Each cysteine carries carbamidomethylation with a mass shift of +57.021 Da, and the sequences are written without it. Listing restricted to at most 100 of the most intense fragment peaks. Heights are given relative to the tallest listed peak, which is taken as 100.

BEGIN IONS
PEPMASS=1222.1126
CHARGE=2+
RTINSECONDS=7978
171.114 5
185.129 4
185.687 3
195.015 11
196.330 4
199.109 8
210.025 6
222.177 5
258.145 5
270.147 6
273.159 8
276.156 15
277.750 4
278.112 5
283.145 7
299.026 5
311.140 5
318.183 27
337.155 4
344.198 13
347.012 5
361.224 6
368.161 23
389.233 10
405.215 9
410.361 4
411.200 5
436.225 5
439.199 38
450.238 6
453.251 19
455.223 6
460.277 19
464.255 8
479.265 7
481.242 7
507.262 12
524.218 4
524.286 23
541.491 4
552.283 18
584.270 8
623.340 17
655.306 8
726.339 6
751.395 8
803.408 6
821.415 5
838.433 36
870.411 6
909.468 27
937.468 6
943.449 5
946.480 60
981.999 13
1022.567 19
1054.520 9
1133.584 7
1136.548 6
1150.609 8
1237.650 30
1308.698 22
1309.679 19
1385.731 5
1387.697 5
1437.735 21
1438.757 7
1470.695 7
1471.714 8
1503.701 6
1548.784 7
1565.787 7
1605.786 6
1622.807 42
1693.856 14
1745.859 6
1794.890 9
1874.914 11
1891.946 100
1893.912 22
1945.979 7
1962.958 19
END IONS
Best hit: LGFYAPTAGQEASQLASQYALEK, probability 99%
Modified residues: none; Formula: C110H167N27O36; Calculated monoisotopic mass: 2442.2067 Da; Error: +1.6 ppm; Matched intensity: 74%; Backbone bonds with an ion: 20 of 22; Protein: Pyruvate dehydrogenase E1 component subunit alpha (pdhA, P60089); Residues: 74-96; Taxon: Staphylococcus aureus; Neutral mass: 2442.211 Da; Order not fixed by the main ion series: L1-G2, E22-K23
Fragment matches: 1891.946 [y18+] | 946.480 [y18++] | 1622.807 [y15+] | 439.199 [int(GFYA)] | 838.433 [y7+] | 1237.650 [y11+] | 318.183 [b3+] | 909.468 [y8+] | 368.161 [int(GFY)] | 524.286 [a5+] | 1308.698 [y12+] | 1437.735 [y13+] | 1962.958 [y19+] | 453.251 [a4+] | 1022.567 [y9+] | 460.277 [y4+] | 552.283 [b5+] | 623.340 [y5+] | 276.156 [y2+] | 1693.856 [y16+] | 981.999 [y19++] | 1874.914 [y18-NH3+] | 389.233 [y3+] | 1054.520 [y20-H2O++] | 1794.890 [y17+] | 1150.609 [y10+] | 584.270 [int(PTAGQE)] | 751.395 [y6+] | 199.109 [int(PT)] | 1133.584 [y10-NH3+] | 481.242 [b4+] | 283.145 [int(FY-CO)] | 1945.979 [y19-NH3+] | 1565.787 [y14+] | 1548.784 [y14-NH3+] | 803.408 [b8-H2O+] | 270.147 [int(APT)] | 1605.786 [b16+] | 937.468 [y18-H2O++] | 171.114 [b2+] | 311.140 [int(FY)] | 258.145 [y2-H2O+] | 821.415 [b8+] | 185.129 [int(LA)]

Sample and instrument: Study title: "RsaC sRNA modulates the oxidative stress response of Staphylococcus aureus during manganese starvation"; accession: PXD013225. Source organism: Staphylococcus aureus. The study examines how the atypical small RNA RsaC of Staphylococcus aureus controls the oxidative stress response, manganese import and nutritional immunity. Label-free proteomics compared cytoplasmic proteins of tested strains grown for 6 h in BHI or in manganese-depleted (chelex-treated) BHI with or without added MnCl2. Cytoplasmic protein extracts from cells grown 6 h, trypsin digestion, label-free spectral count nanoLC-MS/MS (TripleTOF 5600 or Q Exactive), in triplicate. Experimental condition: material: cytoplasmic proteins; method: label-free nanoLC-MS/MS. The enzyme used for digestion was trypsin.